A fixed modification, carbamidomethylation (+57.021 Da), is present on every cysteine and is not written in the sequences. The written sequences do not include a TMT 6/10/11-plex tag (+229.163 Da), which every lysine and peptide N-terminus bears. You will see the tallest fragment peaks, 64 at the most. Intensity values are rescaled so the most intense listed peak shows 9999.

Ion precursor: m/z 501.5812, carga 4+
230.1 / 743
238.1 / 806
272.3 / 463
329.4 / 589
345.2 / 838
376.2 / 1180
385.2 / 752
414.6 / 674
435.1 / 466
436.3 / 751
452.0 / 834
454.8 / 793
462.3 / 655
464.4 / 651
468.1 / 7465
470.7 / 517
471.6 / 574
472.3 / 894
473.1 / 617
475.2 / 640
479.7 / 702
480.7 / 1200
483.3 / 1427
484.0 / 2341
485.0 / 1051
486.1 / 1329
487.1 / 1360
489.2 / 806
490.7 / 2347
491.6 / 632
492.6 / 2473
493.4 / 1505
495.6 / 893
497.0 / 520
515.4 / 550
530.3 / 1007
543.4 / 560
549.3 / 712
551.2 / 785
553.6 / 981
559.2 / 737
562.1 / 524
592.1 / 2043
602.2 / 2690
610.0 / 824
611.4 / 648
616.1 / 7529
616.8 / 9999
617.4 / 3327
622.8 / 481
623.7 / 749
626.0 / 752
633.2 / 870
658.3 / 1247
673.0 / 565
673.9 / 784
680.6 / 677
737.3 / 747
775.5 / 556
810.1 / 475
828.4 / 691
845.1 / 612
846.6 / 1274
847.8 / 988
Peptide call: DIKEVGLKGK
Certainty: probable, 90%
PTMs: only the fixed ones
Formula: C80[13C]16H167N17[15N]4O23
Calculated mass: 2002.2962 Da
Mass error: -0.2 ppm
Share of listed intensity explained: 5%
Bonds covered: 4 of 9
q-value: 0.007
Neutral mass: 2002.296 Da
Order not shown by the fragments: I2-E4, G6-G9
Annotation: 480.7 (y5^2), 376.2 (y1), 530.3 (y6^2), 345.2 (b1)

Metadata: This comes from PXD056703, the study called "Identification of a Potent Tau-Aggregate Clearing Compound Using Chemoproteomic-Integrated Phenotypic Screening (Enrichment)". The sample under study is from Homo sapiens. Enzyme used for proteolysis: trypsin. Measured on Orbitrap Fusion Lumos (CID). Fragments were measured at unit resolution, so match them within 0.5 m/z.